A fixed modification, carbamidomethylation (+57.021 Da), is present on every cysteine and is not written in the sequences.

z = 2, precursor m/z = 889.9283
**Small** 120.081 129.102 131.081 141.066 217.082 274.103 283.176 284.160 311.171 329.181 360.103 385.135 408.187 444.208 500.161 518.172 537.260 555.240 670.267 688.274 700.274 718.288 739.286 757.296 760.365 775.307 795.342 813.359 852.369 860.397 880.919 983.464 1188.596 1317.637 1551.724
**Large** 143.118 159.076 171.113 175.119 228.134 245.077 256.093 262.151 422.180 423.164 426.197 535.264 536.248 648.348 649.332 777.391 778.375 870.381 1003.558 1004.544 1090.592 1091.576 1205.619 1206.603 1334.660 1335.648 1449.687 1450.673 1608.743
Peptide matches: unknown
Measured neutral mass: 1777.842 Da

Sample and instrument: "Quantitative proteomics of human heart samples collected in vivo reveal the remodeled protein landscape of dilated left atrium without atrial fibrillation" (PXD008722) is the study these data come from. The sample was obtained from Homo sapiens. Sample conditions: material: right atrium biopsy; clinical group: mitral valve regurgitation; fraction: 11. Digestion enzyme: trypsin. MS/MS on Q Exactive, fragmentation by HCD.